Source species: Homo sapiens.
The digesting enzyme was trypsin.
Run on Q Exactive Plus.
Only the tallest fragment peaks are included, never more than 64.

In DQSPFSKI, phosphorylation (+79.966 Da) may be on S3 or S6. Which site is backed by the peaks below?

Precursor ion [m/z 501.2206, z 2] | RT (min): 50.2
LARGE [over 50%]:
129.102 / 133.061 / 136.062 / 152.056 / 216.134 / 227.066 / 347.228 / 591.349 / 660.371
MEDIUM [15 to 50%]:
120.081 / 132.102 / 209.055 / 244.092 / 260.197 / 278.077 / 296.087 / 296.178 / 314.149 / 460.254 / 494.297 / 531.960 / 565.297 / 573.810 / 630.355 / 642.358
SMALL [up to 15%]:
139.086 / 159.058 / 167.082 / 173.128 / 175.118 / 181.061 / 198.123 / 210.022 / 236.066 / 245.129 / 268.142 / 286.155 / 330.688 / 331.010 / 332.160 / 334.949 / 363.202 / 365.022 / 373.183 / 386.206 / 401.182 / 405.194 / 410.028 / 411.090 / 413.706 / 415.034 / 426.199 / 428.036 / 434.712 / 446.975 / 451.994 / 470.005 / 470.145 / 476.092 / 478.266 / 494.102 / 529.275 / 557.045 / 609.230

The site is S3, and the peptide is written DQS[Phospho]PFSKI. The site that agrees with y3 at 347.228, y4 at 494.297 and y5 at 591.349 is S3 and not S6.

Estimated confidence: confident, 99%
Ion assignments:
mz,ion
120.081,imm. F
132.102,y1
227.066,b2-NH3
244.092,b2
260.197,y2
296.178,y5++
314.149,int. PFS-H2O
330.688,y6-H3PO4++
332.160,int. PFS
347.228,y3
363.202,int. FSK
411.090,b3
460.254,int. PFSK
494.297,y4
591.349,y5
660.371,y6-H3PO4